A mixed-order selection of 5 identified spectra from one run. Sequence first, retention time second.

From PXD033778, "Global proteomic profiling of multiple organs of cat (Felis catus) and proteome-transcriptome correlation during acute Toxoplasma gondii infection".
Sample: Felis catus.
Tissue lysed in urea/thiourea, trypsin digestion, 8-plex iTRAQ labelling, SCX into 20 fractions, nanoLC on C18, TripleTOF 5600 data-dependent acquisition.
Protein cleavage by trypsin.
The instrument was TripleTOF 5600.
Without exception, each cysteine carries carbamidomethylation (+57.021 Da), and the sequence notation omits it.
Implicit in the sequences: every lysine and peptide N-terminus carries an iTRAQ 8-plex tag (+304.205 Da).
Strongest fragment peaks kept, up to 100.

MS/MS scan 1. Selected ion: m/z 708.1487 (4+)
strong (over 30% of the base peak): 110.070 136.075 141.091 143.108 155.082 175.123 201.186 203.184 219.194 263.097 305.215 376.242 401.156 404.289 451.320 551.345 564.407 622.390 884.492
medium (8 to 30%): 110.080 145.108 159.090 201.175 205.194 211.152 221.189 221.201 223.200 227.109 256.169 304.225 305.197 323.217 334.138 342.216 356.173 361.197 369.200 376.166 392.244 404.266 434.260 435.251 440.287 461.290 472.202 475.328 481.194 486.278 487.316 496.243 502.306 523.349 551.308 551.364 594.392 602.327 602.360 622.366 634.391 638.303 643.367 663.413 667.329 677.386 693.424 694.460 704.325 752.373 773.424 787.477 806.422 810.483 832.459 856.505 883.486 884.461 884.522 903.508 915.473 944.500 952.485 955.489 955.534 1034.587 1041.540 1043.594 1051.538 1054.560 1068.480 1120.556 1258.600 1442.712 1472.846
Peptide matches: {"VFAFDAVSKPGMDYELK": 0.99}
Peak assignments: 451.32 (y1 +K), 564.41 (y2 +L), 856.51 (y4 +YE), 486.28 (y5(2+) +D), 404.29 (b1 +V), 551.35 (b2 +F), 622.39 (b3 +A), 884.49 (b5 +FD), 955.53 (b6 +A), 787.48 (b9(2+) +VSK), 523.35 (a2), 594.39 (a3), 401.16 (internal PGMD), 136.08 (imm(Y)), 305.22 (cleaved tag)
tR = 43.0 min

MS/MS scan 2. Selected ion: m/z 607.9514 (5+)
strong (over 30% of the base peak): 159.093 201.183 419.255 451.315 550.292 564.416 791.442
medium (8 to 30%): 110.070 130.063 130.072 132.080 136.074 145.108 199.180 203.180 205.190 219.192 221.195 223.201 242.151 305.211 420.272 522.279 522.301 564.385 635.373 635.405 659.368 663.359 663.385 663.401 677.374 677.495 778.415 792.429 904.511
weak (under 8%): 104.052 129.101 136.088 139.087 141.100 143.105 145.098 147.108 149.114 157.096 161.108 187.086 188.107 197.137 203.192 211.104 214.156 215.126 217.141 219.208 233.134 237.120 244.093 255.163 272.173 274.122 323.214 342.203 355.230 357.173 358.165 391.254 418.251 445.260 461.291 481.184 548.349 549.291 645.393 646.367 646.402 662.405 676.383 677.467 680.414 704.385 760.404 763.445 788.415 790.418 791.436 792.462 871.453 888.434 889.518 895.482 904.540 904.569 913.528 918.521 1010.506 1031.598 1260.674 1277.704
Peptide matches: {"NMLQLLQDKETYSWLLK": 0.99}
Peak assignments: 451.32 (y1 +K), 677.50 (y3 +LL), 419.26 (b1 +N), 550.29 (b2 +M), 663.39 (b3 +L), 791.44 (b4 +Q), 904.51 (b5 +L), 1260.67 (b8 +LQD), 391.25 (a1), 522.30 (a2), 635.37 (a3), 763.45 (a4), 355.23 (internal LQL), 357.17 (internal LQD), 659.37 (internal DKE-H2O), 677.37 (internal DKE), 104.05 (imm(M)), 136.07 (imm(Y)), 159.09 (imm(W)), 305.21 (cleaved tag)
tR = 50.6 min

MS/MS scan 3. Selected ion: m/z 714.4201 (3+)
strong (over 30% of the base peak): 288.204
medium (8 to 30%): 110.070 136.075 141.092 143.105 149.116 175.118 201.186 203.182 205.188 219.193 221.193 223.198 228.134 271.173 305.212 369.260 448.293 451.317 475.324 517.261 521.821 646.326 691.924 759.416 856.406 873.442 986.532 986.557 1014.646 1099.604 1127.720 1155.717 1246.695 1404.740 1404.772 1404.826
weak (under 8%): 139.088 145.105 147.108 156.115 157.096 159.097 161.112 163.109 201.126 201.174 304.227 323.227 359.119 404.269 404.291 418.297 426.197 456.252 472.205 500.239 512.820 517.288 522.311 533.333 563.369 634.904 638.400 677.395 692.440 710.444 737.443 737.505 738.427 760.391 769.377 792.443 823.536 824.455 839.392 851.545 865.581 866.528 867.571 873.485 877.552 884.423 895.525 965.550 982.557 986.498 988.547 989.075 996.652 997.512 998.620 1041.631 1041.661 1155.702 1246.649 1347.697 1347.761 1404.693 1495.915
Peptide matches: {"KGTFLINLEGGDIR": 0.99}
Peak assignments: 175.12 (y1 +R), 288.20 (y2 +I), 646.33 (y6), 873.44 (y8 +NL), 986.53 (y9 +I), 1099.60 (y10 +L), 1246.70 (y11 +F), 1404.74 (y13 +GT), 737.51 (b1 +K), 369.26 (b1(2+)), 448.29 (b3(2+) +GT), 521.82 (b4(2+) +F), 1155.72 (b5 +L), 634.90 (b6(2+) +I), 691.92 (b7(2+) +N), 271.17 (y2-NH3), 500.24 (y5-NH3), 856.41 (y8-NH3), 512.82 (b4-H2O(2+)), 867.57 (a3), 359.12 (internal EGGD), 305.21 (cleaved tag)
tR = 39.1 min

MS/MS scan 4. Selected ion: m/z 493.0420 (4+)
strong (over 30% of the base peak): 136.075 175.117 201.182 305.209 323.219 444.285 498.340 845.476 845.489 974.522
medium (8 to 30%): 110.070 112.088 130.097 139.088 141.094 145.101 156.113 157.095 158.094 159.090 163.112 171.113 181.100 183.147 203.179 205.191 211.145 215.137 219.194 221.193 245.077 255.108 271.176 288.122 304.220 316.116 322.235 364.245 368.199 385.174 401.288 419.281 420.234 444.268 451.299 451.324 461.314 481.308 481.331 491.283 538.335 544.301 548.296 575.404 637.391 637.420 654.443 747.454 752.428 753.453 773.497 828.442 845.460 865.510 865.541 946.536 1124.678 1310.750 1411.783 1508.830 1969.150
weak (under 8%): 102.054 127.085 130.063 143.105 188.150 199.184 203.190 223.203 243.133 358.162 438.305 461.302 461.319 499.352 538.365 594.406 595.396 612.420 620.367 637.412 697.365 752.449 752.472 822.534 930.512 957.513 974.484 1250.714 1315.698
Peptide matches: {"RPTADELLDRPLLR": 0.99}
Peak assignments: 175.12 (y1 +R), 401.29 (y3 +LL), 498.34 (y4 +P), 654.44 (y5 +R), 1124.68 (y9), 620.37 (y10(2+) +D), 1310.75 (y11 +A), 1411.78 (y12 +T), 1508.83 (y13 +P), 461.31 (b1 +R), 845.48 (b5), 974.52 (b6 +E), 544.30 (b7(2+) +L), 1315.70 (b9 +LD), 491.28 (b10(3+) +R), 158.09 (y1-NH3), 271.18 (y2-NH3), 481.31 (y4-NH3), 637.41 (y5-NH3), 752.45 (y6-NH3), 865.51 (y7-NH3), 828.44 (b5-NH3), 957.51 (b6-NH3), 1969.15 (p), 316.12 (internal ADE), 358.16 (internal DEL), 385.17 (internal PTAD), 102.05 (imm(E)), 112.09 (imm(R-NH3))
tR = 32.9 min

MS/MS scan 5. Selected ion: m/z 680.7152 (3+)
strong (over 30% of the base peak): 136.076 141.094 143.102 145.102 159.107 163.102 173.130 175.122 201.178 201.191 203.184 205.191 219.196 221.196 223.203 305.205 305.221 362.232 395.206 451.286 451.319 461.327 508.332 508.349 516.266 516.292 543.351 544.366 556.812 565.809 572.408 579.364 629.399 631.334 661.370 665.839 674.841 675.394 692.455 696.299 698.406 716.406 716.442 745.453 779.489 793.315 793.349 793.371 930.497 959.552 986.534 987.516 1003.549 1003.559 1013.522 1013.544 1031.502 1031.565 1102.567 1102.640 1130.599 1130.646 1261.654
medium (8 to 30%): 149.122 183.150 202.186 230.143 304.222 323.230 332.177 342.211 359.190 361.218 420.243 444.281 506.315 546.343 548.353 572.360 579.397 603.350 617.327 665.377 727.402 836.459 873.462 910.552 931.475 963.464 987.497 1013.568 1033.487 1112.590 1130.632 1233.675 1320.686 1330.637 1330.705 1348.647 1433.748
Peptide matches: {"RPGEEGTVMSLAGK": 0.99}
Peak assignments: 451.32 (y1 +K), 508.33 (y2 +G), 579.36 (y3 +A), 692.46 (y4 +L), 779.49 (y5 +S), 873.46 (b5), 930.50 (b6 +G), 516.27 (b7(2+) +T), 1130.60 (b8 +V), 565.81 (b8(2+)), 1261.65 (b9 +M), 631.33 (b9(2+)), 674.84 (b10(2+) +S), 727.40 (b4-NH3), 1013.52 (b7-H2O), 1112.59 (b8-H2O), 556.81 (b8-H2O(2+)), 665.84 (b10-H2O(2+))
tR = 29.0 min